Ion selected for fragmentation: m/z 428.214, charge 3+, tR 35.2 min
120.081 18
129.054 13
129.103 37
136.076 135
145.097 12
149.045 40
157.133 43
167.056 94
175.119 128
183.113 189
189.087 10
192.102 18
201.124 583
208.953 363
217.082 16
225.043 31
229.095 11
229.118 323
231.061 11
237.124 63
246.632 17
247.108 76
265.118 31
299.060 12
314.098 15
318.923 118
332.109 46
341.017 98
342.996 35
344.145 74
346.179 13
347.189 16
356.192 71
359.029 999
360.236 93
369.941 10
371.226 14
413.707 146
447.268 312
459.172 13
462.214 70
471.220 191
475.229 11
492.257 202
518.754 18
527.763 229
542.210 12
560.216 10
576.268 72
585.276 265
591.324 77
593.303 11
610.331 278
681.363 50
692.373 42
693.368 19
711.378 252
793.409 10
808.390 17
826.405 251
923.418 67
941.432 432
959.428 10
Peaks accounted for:
mz,ion
175.119,y1
360.236,y3
447.268,y4
610.331,y5
711.378,y6
356.192,y6++
826.405,y7
413.707,y7++
941.432,y8
471.220,y8++
527.763,y9++
585.276,y10++
229.118,b2
593.303,y5-NH3
693.368,y6-H2O
347.189,y6-H2O++
808.390,y7-H2O
462.214,y8-H2O++
518.754,y9-H2O++
576.268,y10-H2O++
201.124,a2
189.087,int(DT-CO)
217.082,int(DT)
231.061,int(N(deam)D)
237.124,int(TY-CO)
247.108,int(TY-H2O)
265.118,int(TY)
314.098,int(N(deam)DT-H2O)
332.109,int(N(deam)DT)
344.145,int(DLN(deam))
459.172,int(DLN(deam)D)
136.076,Y immonium
Suggested sequence: LDLN(deam)DTYSGKR
Assignment confidence: near certain
Modifications: deamidation on N4
Formula: C54H87N15O21
Monoisotopic mass: 1281.6201 Da
Bonds covered: 9 of 10
Organism: Homo sapiens
Measured neutral mass: 1281.620 Da
Order taken from the database: G9-K10

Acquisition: The sample originates from Homo sapiens. Ion dissociation was performed by HCD.